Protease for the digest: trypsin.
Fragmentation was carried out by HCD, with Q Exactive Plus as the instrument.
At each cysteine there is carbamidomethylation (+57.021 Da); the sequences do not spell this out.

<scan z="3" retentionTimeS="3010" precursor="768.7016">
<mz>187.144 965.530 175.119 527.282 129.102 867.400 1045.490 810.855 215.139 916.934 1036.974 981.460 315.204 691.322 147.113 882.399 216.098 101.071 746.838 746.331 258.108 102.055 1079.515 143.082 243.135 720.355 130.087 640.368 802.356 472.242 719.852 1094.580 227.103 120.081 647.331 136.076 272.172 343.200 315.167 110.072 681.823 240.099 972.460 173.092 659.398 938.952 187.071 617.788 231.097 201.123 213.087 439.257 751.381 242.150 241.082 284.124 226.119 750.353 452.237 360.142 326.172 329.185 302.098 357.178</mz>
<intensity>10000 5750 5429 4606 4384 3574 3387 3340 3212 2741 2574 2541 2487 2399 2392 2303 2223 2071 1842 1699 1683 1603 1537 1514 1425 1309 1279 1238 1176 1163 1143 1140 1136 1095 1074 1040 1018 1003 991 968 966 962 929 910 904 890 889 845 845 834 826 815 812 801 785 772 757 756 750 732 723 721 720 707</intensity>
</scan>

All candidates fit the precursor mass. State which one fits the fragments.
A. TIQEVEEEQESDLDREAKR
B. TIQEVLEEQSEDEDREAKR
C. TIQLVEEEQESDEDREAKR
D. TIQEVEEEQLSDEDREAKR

Final answer: B, TIQEVLEEQSEDEDREAKR.

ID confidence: very strong, 99%
Peak assignments: 175.119 (y1); 659.398 (y5); 452.237 (y7²⁺); 617.788 (y10²⁺); 681.823 (y11²⁺); 746.331 (y12²⁺); 810.855 (y13²⁺); 867.400 (y14²⁺); 916.934 (y15²⁺); 981.460 (y16²⁺); 1045.490 (y17²⁺); 215.139 (b2); 343.200 (b3); 472.242 (b4); 802.356 (y13-NH3²⁺); 972.460 (y16-H2O²⁺); 1036.974 (y17-NH3²⁺); 326.172 (b3-NH3); 187.144 (a2); 315.204 (a3); 216.098 (QS internal); 240.099 (QE-H2O internal); 242.150 (IQ internal); 243.135 (LE internal); 258.108 (QE internal); 329.185 (EAK internal); 357.178 (QEV internal); 101.071 (Q immonium); 102.055 (E immonium); 746.838 (y12²⁺ isotope)